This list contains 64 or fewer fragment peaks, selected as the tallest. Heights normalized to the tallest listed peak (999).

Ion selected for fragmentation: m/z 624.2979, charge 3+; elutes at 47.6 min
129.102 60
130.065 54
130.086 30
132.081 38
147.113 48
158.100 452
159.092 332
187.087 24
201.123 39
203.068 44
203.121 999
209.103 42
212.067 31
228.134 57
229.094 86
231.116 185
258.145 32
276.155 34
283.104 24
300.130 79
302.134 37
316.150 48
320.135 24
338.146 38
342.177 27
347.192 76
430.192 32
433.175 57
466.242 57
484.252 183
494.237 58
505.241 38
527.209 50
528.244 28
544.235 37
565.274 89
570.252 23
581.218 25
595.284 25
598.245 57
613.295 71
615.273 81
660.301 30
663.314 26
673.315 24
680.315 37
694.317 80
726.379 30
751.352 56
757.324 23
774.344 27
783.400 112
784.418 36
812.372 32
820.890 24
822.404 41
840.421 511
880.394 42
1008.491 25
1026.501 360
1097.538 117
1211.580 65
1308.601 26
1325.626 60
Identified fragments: 147.11 is y1+ +K, 276.16 is y2+ +E, 347.19 is y3+ +A, 484.25 is y4+ +H, 613.30 is y5+ +E, 726.38 is y6+ +L, 783.40 is y7+ +G, 840.42 is y8+ +G, 1026.50 is y9+ +W, 1097.54 is y10+ +A, 1211.58 is y11+ +N, 1325.63 is y12+ +N, 663.31 is y12++, 820.89 is y15++ +SDI, 231.12 is b2+ +MV, 433.18 is b4+ +SD, 660.30 is b6+ +IN, 774.34 is b7+ +N, 129.10 is y1-H2O+, 130.09 is y1-NH3+, 258.15 is y2-H2O+, 466.24 is y4-H2O+, 595.28 is y5-H2O+, 822.40 is y8-H2O+, 1008.49 is y9-H2O+, 505.24 is y9-NH3++, 1308.60 is y12-NH3+, 812.37 is y15-NH3++, 528.24 is b5-H2O+, 757.32 is b7-NH3+, 203.12 is a2+, 203.07 is internal SD, 209.10 is internal HA, 228.13 is internal IN, 229.09 is internal NN, 300.13 is internal NNA, 302.13 is internal VSD, 316.15 is internal SDI, 320.14 is internal EHA-H2O, 338.15 is internal EHA, 342.18 is internal INN, 430.19 is internal SDIN, 159.09 is Imm-W
Suggested sequence: MVSDINNAWGGLEHAEK (firm, 99%)
Formula: C80H123N23O27S
Calculated monoisotopic mass: 1869.8679 Da
Precursor mass error: +2.1 ppm
Share of listed intensity explained: 76%
Bonds covered: 14 of 16
Observed mass: 1869.872 Da

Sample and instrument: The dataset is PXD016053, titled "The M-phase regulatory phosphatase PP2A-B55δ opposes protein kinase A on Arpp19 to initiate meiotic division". The sample originates from Xenopus laevis. Digested with trypsin. Acquired on Q Exactive Plus.